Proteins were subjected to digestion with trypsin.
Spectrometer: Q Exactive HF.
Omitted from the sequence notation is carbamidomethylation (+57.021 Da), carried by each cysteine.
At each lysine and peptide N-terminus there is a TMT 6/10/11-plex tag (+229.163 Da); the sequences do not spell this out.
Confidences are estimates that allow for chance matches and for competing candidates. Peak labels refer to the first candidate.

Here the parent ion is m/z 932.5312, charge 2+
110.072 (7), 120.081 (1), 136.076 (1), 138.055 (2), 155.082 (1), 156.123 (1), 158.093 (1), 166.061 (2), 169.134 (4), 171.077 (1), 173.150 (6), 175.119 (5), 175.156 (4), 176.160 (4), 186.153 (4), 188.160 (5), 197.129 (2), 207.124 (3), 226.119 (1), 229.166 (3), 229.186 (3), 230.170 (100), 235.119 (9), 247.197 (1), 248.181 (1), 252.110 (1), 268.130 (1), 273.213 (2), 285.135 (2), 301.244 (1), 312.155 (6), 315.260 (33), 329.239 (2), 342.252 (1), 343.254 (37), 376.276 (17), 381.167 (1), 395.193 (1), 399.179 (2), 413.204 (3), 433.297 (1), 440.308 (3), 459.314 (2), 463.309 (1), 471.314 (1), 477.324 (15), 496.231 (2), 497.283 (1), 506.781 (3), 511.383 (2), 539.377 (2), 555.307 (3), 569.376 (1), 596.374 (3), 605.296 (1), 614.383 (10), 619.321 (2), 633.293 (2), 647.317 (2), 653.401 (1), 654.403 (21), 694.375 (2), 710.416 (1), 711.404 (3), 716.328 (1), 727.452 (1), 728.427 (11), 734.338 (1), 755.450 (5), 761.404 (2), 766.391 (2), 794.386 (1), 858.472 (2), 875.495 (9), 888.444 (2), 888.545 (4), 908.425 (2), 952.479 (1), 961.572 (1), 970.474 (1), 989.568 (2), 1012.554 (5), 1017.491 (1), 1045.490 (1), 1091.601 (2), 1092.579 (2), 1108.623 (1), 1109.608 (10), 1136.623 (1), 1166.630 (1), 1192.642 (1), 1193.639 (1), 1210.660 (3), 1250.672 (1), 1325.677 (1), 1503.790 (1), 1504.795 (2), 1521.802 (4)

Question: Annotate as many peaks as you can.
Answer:
230.170 → intact tag
343.254 → b1
315.260 → a1
654.403 → b4
376.276 → y1
477.324 → y2
728.427 → y4
614.383 → y3
1109.608 → y7
875.495 → y5
235.119 → int(PH)
110.072 → imm(H)
312.155 → int(PVD)
1012.554 → y6
755.450 → b5
169.134 → int(PV-CO)
1521.802 → y11
440.308 → b2
1210.660 → y8
711.404 → y4-NH3
413.204 → int(PVDT)
207.124 → int(PH-CO)
596.374 → y3-H2O
555.307 → y7++
506.781 → y6++
539.377 → b3
496.231 → int(PHFN)
761.404 → y11++
858.472 → y5-NH3
197.129 → int(PV)
989.568 → b7
1091.601 → y7-H2O
511.383 → a3
647.317 → int(PVDTPH)
399.179 → int(HFN)
1504.795 → y11-H2O isotope
633.293 → int(PHFNH)
1092.579 → y7-NH3
285.135 → int(HF)
694.375 → b10++
459.314 → y2-H2O
120.081 → imm(F)
734.338 → int(PHFNHT)
1250.672 → b9
1193.639 → y8-H2O isotope
1503.790 → y11-H2O
1192.642 → y8-H2O
1136.623 → b8
1325.677 → y9
727.452 → a5
252.110 → int(NH)
710.416 → y4-H2O
961.572 → a7

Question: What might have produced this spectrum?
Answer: LPVDTPHFNHTK 99%

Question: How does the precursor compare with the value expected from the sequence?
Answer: The computed m/z is 932.5277; the error is therefore +3.7 ppm.

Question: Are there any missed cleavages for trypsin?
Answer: There are none.